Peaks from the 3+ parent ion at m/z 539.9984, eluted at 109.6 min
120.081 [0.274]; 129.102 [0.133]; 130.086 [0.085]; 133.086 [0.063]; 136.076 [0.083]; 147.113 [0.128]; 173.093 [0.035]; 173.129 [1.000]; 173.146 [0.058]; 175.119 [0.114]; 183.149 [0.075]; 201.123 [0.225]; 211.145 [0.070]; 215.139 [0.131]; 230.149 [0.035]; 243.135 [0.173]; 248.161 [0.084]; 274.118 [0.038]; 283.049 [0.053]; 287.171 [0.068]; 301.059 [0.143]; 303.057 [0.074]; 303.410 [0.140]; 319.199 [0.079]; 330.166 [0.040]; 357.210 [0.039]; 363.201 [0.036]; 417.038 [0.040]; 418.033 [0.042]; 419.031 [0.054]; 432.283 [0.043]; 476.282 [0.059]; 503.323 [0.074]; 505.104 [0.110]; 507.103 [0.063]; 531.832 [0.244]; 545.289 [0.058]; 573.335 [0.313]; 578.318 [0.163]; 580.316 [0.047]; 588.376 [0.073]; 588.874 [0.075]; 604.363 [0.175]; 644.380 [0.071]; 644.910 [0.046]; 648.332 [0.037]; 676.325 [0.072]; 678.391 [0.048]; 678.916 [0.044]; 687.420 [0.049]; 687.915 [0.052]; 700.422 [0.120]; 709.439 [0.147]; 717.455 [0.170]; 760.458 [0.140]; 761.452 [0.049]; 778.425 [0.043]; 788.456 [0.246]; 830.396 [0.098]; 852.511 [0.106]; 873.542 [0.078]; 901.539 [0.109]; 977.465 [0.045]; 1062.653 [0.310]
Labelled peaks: no ion series assigned
First choice: unassigned

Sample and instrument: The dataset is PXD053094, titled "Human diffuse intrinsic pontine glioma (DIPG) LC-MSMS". Source species: Homo sapiens. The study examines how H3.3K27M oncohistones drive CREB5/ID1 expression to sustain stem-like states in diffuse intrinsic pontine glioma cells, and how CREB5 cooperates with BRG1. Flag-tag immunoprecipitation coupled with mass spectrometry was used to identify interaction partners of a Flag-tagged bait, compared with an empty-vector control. Sample conditions: material: anti-Flag immunoprecipitate from whole-cell lysate; extract: Flag affinity pull-down, SDS-PAGE gel bands. Digestion was done with trypsin. Peptides were fragmented with HCD and the spectra were recorded on Q Exactive HF.